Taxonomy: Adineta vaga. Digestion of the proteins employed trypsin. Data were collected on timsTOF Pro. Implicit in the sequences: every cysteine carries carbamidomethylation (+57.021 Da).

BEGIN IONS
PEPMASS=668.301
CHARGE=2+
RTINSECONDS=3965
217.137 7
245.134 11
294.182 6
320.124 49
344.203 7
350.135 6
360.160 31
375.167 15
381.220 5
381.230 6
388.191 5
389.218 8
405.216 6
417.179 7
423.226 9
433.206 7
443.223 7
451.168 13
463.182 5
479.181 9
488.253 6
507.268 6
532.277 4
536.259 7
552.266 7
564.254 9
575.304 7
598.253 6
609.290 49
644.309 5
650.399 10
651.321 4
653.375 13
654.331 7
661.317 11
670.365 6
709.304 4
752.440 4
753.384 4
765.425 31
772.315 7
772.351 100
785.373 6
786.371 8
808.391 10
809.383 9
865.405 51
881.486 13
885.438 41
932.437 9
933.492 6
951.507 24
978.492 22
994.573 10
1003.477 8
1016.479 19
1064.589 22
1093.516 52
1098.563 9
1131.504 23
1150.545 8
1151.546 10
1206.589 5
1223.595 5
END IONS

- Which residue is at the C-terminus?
  K, lysine.

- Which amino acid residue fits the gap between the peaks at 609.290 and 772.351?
  The gap equals 163.061 and corresponds to tyrosine (Y), which has a residue mass of 163.063.

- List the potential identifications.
  GFDMIYGEEFK (99%)

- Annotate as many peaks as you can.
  [(772.351, "y6"), (320.124, "b3"), (609.290, "y5"), (885.438, "y7"), (360.160, "int DMI"), (1131.504, "y9"), (1016.479, "y8"), (451.168, "b4"), (423.226, "y3"), (564.254, "b5"), (479.181, "int YGEE"), (552.266, "y4"), (443.223, "y7^2"), (536.259, "a5"), (294.182, "y2"), (405.216, "y3-H2O"), (350.135, "int YGE"), (463.182, "int GEEF"), (709.304, "b6-H2O")]

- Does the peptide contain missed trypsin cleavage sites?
  It has none.